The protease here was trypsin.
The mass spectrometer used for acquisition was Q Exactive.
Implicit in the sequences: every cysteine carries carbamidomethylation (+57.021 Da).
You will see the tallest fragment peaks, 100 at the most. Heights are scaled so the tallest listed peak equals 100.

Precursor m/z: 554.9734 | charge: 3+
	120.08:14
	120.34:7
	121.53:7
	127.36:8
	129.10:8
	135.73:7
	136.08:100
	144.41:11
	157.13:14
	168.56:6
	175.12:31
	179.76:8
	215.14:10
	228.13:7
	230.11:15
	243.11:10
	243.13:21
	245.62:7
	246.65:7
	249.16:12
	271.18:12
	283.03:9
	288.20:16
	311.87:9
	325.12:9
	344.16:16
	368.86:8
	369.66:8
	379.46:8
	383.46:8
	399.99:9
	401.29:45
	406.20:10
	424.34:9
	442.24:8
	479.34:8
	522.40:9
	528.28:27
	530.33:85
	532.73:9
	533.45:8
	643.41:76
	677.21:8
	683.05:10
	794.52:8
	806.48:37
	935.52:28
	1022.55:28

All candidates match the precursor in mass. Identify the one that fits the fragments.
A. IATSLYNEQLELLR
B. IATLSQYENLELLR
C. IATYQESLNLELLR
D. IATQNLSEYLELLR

Option D, IATQNLSEYLELLR.

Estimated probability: 0.99
Fragment matches: 136.08 [imm(Y)]; 157.13 [a2]; 175.12 [y1]; 215.14 [internal LE-CO]; 228.13 [internal NL]; 230.11 [internal TQ]; 243.11 [internal QN]; 243.13 [internal LE]; 271.18 [y2-NH3]; 288.20 [y2]; 344.16 [internal TQN]; 401.29 [y3]; 406.20 [internal EYL]; 528.28 [b5]; 530.33 [y4]; 643.41 [y5]; 806.48 [y6]; 935.52 [y7]; 1022.55 [y8]